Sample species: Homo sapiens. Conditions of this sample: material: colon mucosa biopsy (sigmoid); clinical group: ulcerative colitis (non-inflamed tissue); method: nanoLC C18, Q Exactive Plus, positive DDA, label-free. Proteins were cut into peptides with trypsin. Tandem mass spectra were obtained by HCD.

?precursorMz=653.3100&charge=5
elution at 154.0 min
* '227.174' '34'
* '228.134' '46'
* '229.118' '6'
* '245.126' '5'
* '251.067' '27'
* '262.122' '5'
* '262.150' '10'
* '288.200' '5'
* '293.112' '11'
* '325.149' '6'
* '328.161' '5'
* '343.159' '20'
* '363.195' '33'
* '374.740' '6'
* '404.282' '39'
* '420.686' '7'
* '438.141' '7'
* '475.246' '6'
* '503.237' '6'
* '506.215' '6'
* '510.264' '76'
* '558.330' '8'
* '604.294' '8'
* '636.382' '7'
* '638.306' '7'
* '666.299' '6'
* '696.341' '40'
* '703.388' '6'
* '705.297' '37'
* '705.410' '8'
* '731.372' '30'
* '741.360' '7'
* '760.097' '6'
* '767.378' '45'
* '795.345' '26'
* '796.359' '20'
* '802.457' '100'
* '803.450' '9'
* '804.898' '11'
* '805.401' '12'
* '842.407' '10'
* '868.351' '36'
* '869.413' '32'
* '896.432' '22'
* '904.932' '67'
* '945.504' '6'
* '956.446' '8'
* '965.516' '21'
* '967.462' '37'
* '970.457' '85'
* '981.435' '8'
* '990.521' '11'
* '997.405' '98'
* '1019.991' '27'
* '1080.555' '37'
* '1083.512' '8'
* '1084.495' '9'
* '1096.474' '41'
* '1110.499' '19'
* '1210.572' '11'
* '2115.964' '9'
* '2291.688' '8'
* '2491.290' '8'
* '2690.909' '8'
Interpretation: ILSDMRSQ(+0.98)YEVMAEQNRKDAEAWFTSR 0.50 / ILSDMRSQYEVMAEQNRKDAEAWFTSR as its M+1 isotope 0.50
Protein match: Keratin, type I cytoskeletal 19 (KRT19, P08727); Protein positions: 248-274; Observed mass: 3261.514 Da
Peak identities for the leading candidate: 227.17 b2; 245.13 y2-NH3; 262.15 y2; 363.20 y3; 510.26 y4; 696.34 y5; 767.38 y6; 804.90 y13++; 805.40 y13++ isotope; 869.41 y14++; 896.43 y7; 904.93 y15++; 967.46 y8; 970.46 y16++; 1019.99 y17++; 1084.50 y18++; 1210.57 y10